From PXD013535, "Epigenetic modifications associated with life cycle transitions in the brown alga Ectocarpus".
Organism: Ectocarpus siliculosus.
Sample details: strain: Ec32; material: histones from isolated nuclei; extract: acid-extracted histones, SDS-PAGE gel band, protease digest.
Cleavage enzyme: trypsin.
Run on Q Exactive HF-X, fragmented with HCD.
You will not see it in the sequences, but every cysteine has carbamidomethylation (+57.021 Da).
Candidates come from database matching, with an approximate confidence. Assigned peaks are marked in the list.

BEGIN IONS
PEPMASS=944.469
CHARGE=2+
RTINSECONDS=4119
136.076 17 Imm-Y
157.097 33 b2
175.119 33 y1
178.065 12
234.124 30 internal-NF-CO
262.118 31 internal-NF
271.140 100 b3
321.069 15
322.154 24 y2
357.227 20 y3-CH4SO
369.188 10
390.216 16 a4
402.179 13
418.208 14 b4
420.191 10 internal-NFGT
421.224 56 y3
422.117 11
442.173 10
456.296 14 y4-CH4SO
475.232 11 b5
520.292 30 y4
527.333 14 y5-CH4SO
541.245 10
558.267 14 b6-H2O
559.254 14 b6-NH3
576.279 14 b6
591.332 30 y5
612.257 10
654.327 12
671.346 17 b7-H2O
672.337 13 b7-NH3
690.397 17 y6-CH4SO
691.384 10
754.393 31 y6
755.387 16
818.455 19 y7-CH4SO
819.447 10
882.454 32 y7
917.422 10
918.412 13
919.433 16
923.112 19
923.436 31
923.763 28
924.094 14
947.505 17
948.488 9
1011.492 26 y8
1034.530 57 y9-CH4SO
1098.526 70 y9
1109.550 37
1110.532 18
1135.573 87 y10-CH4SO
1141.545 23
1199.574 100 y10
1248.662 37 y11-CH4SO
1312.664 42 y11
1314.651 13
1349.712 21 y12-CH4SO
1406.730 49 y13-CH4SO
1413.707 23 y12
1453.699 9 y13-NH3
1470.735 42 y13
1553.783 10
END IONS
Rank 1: GVNFGTLTSEQYAVVM(+15.99)R
Chance of being right: 99%
Elemental formula: C82H130N22O27S; Theoretical neutral mass: 1886.9196 Da; Explained intensity: 75%; Bond coverage: 15 of 16; Protein match: Uncharacterized protein (Esi_0016_0019, D7FLH0); Order not fixed by the main ion series: G1-V2